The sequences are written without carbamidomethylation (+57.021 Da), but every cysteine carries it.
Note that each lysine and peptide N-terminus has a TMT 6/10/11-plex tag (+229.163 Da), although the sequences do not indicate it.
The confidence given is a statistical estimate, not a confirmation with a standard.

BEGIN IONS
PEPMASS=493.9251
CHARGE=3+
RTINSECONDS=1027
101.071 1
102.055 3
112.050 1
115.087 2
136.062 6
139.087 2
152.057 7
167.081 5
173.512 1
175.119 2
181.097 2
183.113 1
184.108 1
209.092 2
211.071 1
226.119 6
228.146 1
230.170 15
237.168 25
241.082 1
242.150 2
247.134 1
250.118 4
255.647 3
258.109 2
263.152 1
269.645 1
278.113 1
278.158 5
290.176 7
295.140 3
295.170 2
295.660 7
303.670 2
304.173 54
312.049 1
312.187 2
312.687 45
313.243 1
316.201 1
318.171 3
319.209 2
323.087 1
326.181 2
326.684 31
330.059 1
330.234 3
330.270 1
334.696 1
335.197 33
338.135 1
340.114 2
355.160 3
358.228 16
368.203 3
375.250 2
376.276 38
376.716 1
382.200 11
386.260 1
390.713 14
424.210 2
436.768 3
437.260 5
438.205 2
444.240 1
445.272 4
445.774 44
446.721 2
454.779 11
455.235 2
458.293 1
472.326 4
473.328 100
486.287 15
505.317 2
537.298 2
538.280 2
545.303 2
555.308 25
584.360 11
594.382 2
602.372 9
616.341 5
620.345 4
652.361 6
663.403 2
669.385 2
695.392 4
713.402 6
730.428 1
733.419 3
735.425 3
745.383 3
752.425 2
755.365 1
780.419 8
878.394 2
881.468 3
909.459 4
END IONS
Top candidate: QQS(ph)PQEPK
Certainty: almost certain
Modifications: phosphorylation on S3
Molecular formula: C55[13C]8H105N14[15N]2O22P
Mass error: -0.1 ppm
Explained intensity: 41%
Bonds covered: 6 of 7
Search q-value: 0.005
Protein's organism: Homo sapiens
Observed mass: 1478.753 Da
Annotated peaks: 101.071 = imm. Q; 102.055 = imm. E; 230.170 = cleaved tag; 237.168 = y2++; 330.234 = a1; 355.160 = internal PQE; 358.228 = b1; 376.276 = y1; 458.293 = a2; 473.328 = y2; 486.287 = b2; 555.308 = b3-H3PO4; 584.360 = y3-H2O; 602.372 = y3; 652.361 = b4-H3PO4; 713.402 = y4-NH3; 730.428 = y4; 780.419 = b5-H3PO4; 878.394 = b5; 909.459 = b6-H3PO4

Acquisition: The sample comes from Homo sapiens. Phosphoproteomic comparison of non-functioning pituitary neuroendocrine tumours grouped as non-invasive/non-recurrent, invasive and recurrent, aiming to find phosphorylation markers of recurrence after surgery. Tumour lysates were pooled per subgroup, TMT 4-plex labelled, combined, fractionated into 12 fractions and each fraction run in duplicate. The sample: material: pituitary tumour tissue; clinical group: non-functioning pituitary tumour; extract: TiO2 phosphopeptide enrichment; tmt channels: non-invasive/non-recurrent (126), invasive (127, 129), recurrent (130); fraction: bRPLC fraction 8. The proteins underwent trypsin digestion. Instrument: LTQ Orbitrap; fragmentation: HCD.